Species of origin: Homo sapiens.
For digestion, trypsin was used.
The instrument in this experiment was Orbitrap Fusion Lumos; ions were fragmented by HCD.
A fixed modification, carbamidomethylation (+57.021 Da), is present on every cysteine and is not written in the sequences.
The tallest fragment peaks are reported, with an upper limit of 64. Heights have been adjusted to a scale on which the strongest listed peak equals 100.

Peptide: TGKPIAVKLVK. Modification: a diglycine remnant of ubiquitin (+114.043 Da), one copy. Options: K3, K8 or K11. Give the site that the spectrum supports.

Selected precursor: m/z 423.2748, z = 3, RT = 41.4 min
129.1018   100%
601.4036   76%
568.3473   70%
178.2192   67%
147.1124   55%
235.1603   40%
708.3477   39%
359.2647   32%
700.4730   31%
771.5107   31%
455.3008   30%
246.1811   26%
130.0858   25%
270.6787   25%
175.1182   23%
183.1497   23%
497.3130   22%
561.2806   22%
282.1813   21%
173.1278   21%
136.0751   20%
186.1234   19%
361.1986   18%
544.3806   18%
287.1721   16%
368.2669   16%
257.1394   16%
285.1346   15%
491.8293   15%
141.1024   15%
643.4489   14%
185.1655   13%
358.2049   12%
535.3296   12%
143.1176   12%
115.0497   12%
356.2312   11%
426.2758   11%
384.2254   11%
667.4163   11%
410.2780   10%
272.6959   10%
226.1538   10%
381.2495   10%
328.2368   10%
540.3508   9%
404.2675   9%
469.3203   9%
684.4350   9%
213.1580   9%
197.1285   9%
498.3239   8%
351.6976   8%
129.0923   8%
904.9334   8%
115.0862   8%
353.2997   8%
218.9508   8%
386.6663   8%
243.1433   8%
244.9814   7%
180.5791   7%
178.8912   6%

It is on K8, making the peptide TGKPIAVK[+114.0429]LVK. K8 accounts for y1 at 147.1124, y2 at 246.1811 and y3 at 359.2647, which K11 cannot do. ion(s): b6 at 568.3473, y4 at 601.4036 and y5 at 700.4730 | fits: K8 | does not fit: K3.

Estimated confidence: 0.99
Matched peaks: 129.1018 y1-H2O | 130.0858 y1-NH3 | 147.1124 y1 | 246.1811 y2 | 282.1813 internal PIA | 287.1721 b3 | 356.2312 a4 | 359.2647 y3 | 381.2495 internal PIAV | 384.2254 b4 | 410.2780 internal KPIA | 455.3008 internal VK[+114.0429]L | 497.3130 b5 | 540.3508 a6 | 568.3473 b6 | 601.4036 y4 | 667.4163 b7 | 700.4730 y5 | 771.5107 y6